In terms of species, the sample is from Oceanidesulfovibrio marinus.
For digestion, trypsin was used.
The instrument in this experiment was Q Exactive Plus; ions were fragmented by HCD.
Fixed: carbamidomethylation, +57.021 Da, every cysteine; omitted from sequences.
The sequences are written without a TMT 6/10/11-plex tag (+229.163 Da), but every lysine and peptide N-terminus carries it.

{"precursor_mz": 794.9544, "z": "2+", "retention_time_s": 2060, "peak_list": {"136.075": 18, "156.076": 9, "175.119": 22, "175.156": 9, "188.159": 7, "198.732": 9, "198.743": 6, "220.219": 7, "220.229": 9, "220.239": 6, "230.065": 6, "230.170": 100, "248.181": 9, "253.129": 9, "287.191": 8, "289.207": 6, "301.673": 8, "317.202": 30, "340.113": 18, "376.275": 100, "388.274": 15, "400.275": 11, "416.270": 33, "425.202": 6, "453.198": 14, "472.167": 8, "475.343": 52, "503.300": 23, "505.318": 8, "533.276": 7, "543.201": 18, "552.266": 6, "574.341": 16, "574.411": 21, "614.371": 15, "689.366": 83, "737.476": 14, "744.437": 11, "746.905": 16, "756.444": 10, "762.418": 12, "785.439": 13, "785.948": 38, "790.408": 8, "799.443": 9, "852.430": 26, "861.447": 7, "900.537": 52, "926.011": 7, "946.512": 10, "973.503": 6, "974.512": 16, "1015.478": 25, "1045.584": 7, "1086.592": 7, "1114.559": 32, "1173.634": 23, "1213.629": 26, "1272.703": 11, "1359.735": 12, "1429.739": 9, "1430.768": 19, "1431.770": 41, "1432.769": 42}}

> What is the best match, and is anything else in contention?
SVSADYYVVK
P(correct): 0.99
Competing matches: -

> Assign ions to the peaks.
- 136.075: Imm-Y
- 230.170: cleaved tag
- 289.207: a1
- 317.202: b1
- 376.275: y1
- 388.274: a2
- 416.270: b2
- 475.343: y2
- 503.300: b3
- 574.341: b4
- 574.411: y3
- 689.366: b5
- 737.476: y4
- 785.948: parent-H2O++
- 852.430: b6
- 900.537: y5
- 1086.592: y7
- 1114.559: b8
- 1173.634: y8
- 1213.629: b9
- 1272.703: y9

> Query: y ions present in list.
y1, y2, y3, y4, y5, y7, y8 and y9.

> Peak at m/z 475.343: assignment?
m/z 475.343 corresponds to y2, i.e. the last 2 residues (VK), charge 1+.